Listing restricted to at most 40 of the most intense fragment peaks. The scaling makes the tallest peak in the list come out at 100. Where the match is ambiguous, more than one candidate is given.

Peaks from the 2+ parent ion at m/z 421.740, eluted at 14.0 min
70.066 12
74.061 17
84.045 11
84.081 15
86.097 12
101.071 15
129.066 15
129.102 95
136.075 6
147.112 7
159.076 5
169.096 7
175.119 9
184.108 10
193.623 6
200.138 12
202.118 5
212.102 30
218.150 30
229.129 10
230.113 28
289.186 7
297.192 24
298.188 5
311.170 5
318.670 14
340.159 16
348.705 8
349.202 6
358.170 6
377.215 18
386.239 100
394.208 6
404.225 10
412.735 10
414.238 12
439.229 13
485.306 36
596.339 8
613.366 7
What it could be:
1. AGTQVPAKA [99%]
Mods: none
Elemental formula: C36H63N11O12
Calculated monoisotopic mass: 841.4658 Da
Intensity explained: 69%
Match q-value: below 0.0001
Species: Nasonia vitripennis
Order taken from the database: A1-G2
Peak identities:
70.066 12 Imm-P
74.061 17 Imm-T
84.045 11 Imm-Q-NH3
84.081 15 Imm-K-NH3
86.097 12 unassigned
101.071 15 a2
129.066 15 b2
129.102 95 unassigned
136.075 6 unassigned
147.112 7 unassigned
159.076 5 int GT
169.096 7 int PA
175.119 9 unassigned
184.108 10 unassigned
193.623 6 y4++
200.138 12 y2-H2O
202.118 5 a3
212.102 30 b3-H2O
218.150 30 y2
229.129 10 unassigned
230.113 28 b3
289.186 7 y3
297.192 24 int PAK
298.188 5 unassigned
311.170 5 unassigned
318.670 14 unassigned
340.159 16 b4-H2O
348.705 8 y7-H2O++
349.202 6 unassigned
358.170 6 b4
377.215 18 b8++
386.239 100 y4
394.208 6 unassigned
404.225 10 unassigned
412.735 10 precursor-H2O++
414.238 12 unassigned
439.229 13 b5-H2O
485.306 36 y5
596.339 8 y6-NH3
613.366 7 y6

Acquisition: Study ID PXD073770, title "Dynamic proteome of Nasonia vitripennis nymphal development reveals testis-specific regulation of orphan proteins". The material is from Nasonia vitripennis. Protein cleavage by trypsin. Analysis was carried out on Q Exactive HF.